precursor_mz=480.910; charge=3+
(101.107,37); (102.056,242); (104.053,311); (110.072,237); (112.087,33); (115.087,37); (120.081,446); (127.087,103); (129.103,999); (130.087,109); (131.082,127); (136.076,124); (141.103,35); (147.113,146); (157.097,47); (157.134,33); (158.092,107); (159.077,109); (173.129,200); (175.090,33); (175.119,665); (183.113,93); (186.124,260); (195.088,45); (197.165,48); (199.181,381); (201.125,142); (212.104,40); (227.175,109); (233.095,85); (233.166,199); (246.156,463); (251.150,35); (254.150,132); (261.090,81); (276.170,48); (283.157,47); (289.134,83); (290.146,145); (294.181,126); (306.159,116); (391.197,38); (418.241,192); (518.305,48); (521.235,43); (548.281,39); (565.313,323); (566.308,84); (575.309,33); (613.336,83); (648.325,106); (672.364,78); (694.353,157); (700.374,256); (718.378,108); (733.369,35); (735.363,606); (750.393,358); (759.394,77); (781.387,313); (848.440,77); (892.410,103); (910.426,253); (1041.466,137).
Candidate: KLSAMESEFKDR
Conf.: confident
Also possible: nothing close
PTMs: none
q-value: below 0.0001
Residues whose order the peaks leave open: K1-A4
Peaks accounted for: y1 +R = 175.119, y2 +D = 290.146, y3 +K = 418.241, y4 +F = 565.313, y4(2+) = 283.157, y5 +E = 694.353, y6 +S = 781.387, y6(2+) = 391.197, y7 +E = 910.426, y8 +M = 1041.466, y8(2+) = 521.235, y1-NH3 = 158.092, y4-NH3 = 548.281, y7-H2O = 892.410, a1 = 101.107, immonium E = 102.056, immonium M = 104.053, immonium R-NH3 = 112.087, immonium F = 120.081

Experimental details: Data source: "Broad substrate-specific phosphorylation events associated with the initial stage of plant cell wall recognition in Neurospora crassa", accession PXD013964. Organism of origin: Neurospora crassa. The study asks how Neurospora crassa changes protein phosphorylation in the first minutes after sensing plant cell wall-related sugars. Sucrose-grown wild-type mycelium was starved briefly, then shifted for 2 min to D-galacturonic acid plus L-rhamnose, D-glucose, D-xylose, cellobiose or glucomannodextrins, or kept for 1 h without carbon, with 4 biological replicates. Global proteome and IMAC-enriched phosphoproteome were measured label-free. Conditions of this sample: strain: FGSC 2489; genotype: wild type; medium: Vogel's salts, pre-grown on 2% sucrose; treatment: D-galacturonic acid + L-rhamnose; dose: 1 mM each; time: 2 minute. Proteolysis: trypsin. Acquisition was done on Q Exactive.